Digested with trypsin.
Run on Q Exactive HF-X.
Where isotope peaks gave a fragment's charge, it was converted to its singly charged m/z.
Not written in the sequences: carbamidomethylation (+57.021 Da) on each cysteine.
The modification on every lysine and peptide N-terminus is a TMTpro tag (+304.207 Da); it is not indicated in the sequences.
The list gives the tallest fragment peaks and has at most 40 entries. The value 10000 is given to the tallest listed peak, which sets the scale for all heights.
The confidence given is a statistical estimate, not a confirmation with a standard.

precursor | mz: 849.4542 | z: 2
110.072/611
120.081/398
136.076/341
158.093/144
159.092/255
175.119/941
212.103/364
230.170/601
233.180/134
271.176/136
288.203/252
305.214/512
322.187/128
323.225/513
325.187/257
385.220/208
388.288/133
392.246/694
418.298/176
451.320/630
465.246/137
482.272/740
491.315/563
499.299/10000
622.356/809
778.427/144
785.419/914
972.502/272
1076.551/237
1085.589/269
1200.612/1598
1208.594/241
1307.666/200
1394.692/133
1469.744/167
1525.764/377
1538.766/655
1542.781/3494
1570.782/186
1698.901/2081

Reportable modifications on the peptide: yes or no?
Modifications to report: none.

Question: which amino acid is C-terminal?
Arginine (R).

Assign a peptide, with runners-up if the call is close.
SVMYWLDPNLR (0.99)

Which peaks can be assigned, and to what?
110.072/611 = n/a
120.081/398 = n/a
136.076/341 = immonium Y
158.093/144 = y1-NH3
159.092/255 = immonium W
175.119/941 = y1
212.103/364 = internal PN
230.170/601 = n/a
233.180/134 = n/a
271.176/136 = y2-NH3
288.203/252 = y2
305.214/512 = whole tag
322.187/128 = n/a
323.225/513 = n/a
325.187/257 = internal PNL
385.220/208 = y3-NH3
388.288/133 = n/a
392.246/694 = b1
418.298/176 = n/a
451.320/630 = n/a
465.246/137 = n/a
482.272/740 = y4-NH3
491.315/563 = b2
499.299/10000 = y4
622.356/809 = b3
778.427/144 = n/a
785.419/914 = b4
972.502/272 = n/a
1076.551/237 = y8
1085.589/269 = n/a
1200.612/1598 = n/a
1208.594/241 = n/a
1307.666/200 = n/a
1394.692/133 = n/a
1469.744/167 = n/a
1525.764/377 = n/a
1538.766/655 = n/a
1542.781/3494 = n/a
1570.782/186 = n/a
1698.901/2081 = n/a

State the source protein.
Phosphatidylserine synthase (PTDSS1, A0A9F2KW91), residues 128 to 138.